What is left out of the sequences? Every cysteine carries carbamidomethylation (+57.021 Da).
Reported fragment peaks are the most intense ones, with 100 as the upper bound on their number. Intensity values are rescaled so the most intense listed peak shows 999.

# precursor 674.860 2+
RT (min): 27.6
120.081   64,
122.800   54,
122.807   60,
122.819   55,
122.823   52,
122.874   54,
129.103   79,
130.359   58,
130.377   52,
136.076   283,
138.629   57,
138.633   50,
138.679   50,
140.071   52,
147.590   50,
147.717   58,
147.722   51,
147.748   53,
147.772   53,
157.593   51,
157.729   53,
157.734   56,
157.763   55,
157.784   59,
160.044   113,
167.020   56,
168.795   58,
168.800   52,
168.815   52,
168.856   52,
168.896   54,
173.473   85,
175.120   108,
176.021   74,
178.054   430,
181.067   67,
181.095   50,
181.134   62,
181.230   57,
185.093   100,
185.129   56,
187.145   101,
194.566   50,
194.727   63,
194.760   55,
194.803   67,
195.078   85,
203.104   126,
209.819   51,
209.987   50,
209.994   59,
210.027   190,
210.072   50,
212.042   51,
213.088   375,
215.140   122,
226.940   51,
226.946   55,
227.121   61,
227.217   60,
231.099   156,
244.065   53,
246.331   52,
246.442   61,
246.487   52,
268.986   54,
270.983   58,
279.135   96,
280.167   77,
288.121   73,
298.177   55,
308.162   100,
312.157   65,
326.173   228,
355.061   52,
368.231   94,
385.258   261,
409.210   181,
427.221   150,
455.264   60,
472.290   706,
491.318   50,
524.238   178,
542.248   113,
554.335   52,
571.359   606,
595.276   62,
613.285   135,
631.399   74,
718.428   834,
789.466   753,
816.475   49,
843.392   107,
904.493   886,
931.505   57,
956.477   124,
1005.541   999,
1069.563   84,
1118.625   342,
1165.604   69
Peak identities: [(175.120, "y1 +R"), (385.258, "y3 +PI"), (472.290, "y4 +S"), (571.359, "y5 +V"), (718.428, "y6 +F"), (789.466, "y7 +A"), (904.493, "y8 +D"), (1005.541, "y9 +T"), (1118.625, "y10 +L"), (231.099, "b2 +ET"), (368.231, "y3-NH3"), (455.264, "y4-NH3"), (554.335, "y5-NH3"), (213.088, "b2-H2O"), (326.173, "b3-H2O"), (427.221, "b4-H2O"), (542.248, "b5-H2O"), (613.285, "b6-H2O"), (203.104, "a2"), (185.093, "SP internal"), (187.145, "TL-CO internal"), (215.140, "TL internal"), (280.167, "SPI-H2O internal"), (288.121, "TDA internal"), (298.177, "SPI internal"), (120.081, "imm F")]
Possible peptides:
- ETLTDAFVSPIR | almost certain, 99%
Modified residues: none
Elemental formula: C60H97N15O20
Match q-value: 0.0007
Protein: Putative ATP-binding protein Wzt of ABC-transporter involved in LPS biosynthesis (wzt, Q1Q6Z5)
Organism: Kuenenia stuttgartiensis
Measured neutral mass: 1347.705 Da
Order taken from the database: E1-T2, P10-I11

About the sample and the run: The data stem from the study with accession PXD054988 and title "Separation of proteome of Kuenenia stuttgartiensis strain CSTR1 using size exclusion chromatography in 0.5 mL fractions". Sample from Candidatus Kuenenia stuttgartensis. Recorded for this sample: run type: fraction series; strain: CSTR1; material: cell extract; extract: size exclusion fraction F4 (0.5 mL); fraction: F4. Proteins were cut into peptides with trypsin. Instrument: Orbitrap Fusion; fragmentation: HCD.